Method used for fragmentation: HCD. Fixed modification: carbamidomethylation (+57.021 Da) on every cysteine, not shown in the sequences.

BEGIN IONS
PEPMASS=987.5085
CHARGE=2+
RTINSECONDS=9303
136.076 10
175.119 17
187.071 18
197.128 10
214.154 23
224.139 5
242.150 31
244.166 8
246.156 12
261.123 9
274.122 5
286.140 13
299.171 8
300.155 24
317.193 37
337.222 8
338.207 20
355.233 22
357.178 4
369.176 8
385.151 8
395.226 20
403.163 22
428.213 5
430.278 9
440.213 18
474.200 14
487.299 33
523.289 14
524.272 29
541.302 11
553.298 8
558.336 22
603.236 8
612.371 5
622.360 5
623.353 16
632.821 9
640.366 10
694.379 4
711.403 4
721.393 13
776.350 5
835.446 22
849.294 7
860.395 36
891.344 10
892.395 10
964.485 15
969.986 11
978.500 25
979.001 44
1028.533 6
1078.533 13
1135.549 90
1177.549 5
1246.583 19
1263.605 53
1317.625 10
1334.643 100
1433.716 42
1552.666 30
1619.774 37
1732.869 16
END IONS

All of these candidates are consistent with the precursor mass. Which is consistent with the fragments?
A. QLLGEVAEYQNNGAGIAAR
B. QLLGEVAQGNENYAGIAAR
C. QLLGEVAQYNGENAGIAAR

B. The number of matched b and y ions is 16 for A, 21 for B and 17 for C.

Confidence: 0.99
Fragment annotation: 175.119 = y1, 246.156 = y2, 317.193 = y3, 430.278 = y4, 487.299 = y5, 558.336 = y6, 721.393 = y7, 835.446 = y8, 964.485 = y9, 1078.533 = y10, 1135.549 = y11, 1263.605 = y12, 1334.643 = y13, 1433.716 = y14, 1619.774 = y16, 1732.869 = y17, 242.150 = b2, 355.233 = b3, 541.302 = b5, 640.366 = b6, 711.403 = b7, 1246.583 = y12-NH3, 1317.625 = y13-NH3, 224.139 = b2-H2O, 337.222 = b3-H2O, 338.207 = b3-NH3, 395.226 = b4-NH3, 523.289 = b5-H2O, 524.272 = b5-NH3, 622.360 = b6-H2O, 694.379 = b7-NH3, 214.154 = a2, 612.371 = a6, 978.500 = precursor-H2O 2+, 979.001 = precursor-NH3 2+, 187.071 = int GE, 286.140 = int GEV, 299.171 = int VAQ, 300.155 = int LGE, 357.178 = int GEVA, 428.213 = int EVAQ, 136.076 = imm(Y)